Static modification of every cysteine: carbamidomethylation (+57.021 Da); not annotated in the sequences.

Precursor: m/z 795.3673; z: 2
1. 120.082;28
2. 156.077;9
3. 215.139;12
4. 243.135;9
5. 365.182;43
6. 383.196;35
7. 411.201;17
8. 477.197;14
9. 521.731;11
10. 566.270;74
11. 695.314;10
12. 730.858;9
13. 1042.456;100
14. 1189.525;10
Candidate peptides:
1. ELGTFPSYEPNAQH - 0.99
Modifications: none
Formula: C71H100N18O24
Precursor error: +2.7 ppm
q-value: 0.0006
Taxon: Brucella abortus
Order taken from the database: G3-T4, P6-Y8, P10-Q13
Ions assigned: 120.082 immonium F | 156.077 y1 | 215.139 a2 | 243.135 b2 | 383.196 b4-H2O | 411.201 int(PNAQ) | 477.197 int(PSYE) | 521.731 y9^2 | 566.270 y5 | 695.314 y6 | 730.858 y13^2 | 1042.456 y9 | 1189.525 y10

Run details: Material from Brucella abortus was analysed. Sample conditions: strain: 104-M; material: cells. Protease for the digest: trypsin. Analysis was carried out on Q Exactive.